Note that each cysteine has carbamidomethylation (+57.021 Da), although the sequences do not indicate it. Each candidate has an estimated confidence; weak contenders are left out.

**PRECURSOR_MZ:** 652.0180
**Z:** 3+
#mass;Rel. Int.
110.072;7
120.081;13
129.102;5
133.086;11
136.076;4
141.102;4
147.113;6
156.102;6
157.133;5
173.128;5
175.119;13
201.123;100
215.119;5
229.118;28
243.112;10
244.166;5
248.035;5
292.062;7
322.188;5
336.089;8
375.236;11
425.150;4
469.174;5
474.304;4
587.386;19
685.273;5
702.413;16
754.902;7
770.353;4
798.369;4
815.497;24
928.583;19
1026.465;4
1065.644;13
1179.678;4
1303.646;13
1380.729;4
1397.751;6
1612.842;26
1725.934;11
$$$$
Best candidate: DILSQW(+31.99)NHLLDLVSLR
Estimated confidence: probable, 90%
Molecular formula: C87H140N24O27
Intensity explained: 70%
Cleavages seen: 12 of 15
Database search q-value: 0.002
Protein match: Spectrin beta chain, non-erythrocytic 2 (LOC118267743, A0A9R0DMT1)
Taxon: Spodoptera frugiperda
Precursor neutral mass: 1953.032 Da
What each peak is: immonium H 110.072 | y1 175.119 | a2 201.123 | b2 229.118 | y3 375.236 | y4 474.304 | y5 587.386 | y6 702.413 | y12-17(2+) 754.902 | y7 815.497 | y8 928.583 | b8 1026.465 | y9 1065.644 | y10 1179.678 | y11-17 1380.729 | y11 1397.751 | y13 1612.842 | y14 1725.934

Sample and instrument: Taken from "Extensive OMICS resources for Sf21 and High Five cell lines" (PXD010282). The study's record names Spodoptera frugiperda and Trichoplusia ni. Sample details: strain: Sf21; material: cells; extract: tryptic peptides, high pH reversed-phase prefractionated; method: MaxQuant Andromeda peak list, HCD FTMS. The proteins had been digested by trypsin. Note that fragments of known charge are reported as if singly charged.